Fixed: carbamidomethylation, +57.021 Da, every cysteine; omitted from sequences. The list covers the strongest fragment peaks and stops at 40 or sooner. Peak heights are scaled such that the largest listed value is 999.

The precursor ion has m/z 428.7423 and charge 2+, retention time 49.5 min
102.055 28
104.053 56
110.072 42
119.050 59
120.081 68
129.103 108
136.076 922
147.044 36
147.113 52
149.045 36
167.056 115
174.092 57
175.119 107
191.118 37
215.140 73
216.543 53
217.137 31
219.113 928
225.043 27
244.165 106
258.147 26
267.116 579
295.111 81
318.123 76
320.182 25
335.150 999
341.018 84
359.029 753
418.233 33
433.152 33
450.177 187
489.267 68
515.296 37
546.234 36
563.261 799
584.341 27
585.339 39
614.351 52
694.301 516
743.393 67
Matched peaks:
y1 +K: 147.113
y2 +P: 244.165
y5 +EQL: 614.351
y6 +E: 743.393
y1-H2O: 129.103
a2: 215.140
imm(E): 102.055
Rank 1: LEEQLPK (0.90)
Calculated mass: 855.4702 Da
Backbone bonds with an ion: 4 of 6
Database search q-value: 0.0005
From protein: Maestro heat-like repeat-containing protein family member 1 (MROH1, Q8NDA8)
Residues: 259-265
Organism: Homo sapiens
Residues whose order the peaks leave open: E3-L5

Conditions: The sample was taken from Homo sapiens. Conditions of this sample: material: brain tissue; clinical group: idiopathic Parkinson's disease. enzyme=trypsin. MS/MS on Q Exactive HF, fragmentation by HCD.